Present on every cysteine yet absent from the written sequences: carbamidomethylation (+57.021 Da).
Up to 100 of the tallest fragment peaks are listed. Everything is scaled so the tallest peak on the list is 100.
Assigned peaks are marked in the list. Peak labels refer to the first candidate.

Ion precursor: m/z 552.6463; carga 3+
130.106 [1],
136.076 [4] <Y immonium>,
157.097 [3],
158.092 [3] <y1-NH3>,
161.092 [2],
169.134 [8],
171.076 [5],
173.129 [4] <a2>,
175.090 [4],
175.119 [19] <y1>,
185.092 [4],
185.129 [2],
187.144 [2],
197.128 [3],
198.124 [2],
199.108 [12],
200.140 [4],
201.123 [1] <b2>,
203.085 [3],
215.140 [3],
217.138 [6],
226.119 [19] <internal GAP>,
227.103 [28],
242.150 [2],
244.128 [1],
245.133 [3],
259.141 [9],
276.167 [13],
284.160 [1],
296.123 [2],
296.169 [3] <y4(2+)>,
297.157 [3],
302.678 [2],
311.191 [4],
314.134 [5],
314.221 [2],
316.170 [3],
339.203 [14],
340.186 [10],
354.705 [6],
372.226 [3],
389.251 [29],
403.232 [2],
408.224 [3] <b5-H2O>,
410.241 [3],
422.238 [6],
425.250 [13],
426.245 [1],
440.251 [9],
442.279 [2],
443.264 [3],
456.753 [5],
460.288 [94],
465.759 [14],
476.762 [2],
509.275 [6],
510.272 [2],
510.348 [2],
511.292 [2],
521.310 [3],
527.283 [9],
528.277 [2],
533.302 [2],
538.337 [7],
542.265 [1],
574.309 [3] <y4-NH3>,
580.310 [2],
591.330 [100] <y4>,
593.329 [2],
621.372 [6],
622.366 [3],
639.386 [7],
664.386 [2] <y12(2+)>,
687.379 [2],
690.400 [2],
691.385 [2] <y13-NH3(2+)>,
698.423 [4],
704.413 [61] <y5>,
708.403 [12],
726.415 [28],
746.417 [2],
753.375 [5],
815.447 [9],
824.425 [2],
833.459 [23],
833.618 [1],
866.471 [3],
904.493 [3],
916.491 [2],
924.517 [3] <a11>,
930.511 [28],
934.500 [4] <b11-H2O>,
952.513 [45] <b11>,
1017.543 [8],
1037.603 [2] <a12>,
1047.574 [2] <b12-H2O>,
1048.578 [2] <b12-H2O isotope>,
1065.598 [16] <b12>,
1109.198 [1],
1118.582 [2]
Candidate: VTGAPGGLGELLRPYR
Confidence: low
Other possibilities: none

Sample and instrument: The sample was sourced from Mus musculus. The protein sample was treated with trypsin for digestion. Fragmentation: HCD; instrument: Q Exactive.